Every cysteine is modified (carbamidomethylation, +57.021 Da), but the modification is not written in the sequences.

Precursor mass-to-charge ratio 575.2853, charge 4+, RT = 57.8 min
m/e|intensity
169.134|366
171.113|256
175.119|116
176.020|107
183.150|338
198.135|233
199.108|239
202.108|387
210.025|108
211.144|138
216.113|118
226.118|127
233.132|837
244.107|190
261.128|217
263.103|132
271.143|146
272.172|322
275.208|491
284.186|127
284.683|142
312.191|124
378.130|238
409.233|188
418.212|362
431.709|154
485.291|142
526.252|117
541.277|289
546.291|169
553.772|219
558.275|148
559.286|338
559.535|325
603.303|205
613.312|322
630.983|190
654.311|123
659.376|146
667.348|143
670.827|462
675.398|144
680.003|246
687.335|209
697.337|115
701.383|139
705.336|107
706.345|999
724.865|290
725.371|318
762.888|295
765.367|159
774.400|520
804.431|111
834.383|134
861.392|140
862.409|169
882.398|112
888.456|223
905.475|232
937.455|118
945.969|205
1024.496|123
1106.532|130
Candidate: M[+15.9949]LFDDIVDKVSGKEEEGDKK (prob. 99%)
Modified residues: oxidation on M1
Chemical formula: C98H160N24O37S
Calculated monoisotopic mass: 2297.1097 Da
Mass error: +1.0 ppm
Cleavages seen: 11 of 19
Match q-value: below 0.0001
Protein match: Peptidyl-prolyl cis-trans isomerase (Esi_0014_0067, D8LEV0)
Residues: 165-184
Organism: Ectocarpus siliculosus
Stretches of unproven order: M1-L2, D5-I6, S11-K13, E15-D18
Fragment ions:
275.208: y2
705.336: y6
834.383: y7
1106.532: y10
553.772: y10 2+
603.303: y11 2+
667.348: y12 2+
724.865: y13 2+
774.400: y14 2+
888.456: y16 2+
945.969: y17 2+
630.983: y17 3+
680.003: y18 3+
261.128: b2
687.335: y6-H2O
937.455: y17-NH3 2+
233.132: a2
559.286: precursor-CH4SO 4+
378.130: internal-FDD
559.535: precursor-CH4SO 4+ isotope
725.371: y13 2+ isotope

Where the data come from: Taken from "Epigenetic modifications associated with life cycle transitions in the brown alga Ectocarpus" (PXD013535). The sample derives from Ectocarpus siliculosus. Recorded for this sample: strain: Ec32; material: histones from isolated nuclei; extract: acid-extracted histones, SDS-PAGE gel band, protease digest. Cleaved with trypsin. Data were collected with HCD fragmentation on Q Exactive HF-X.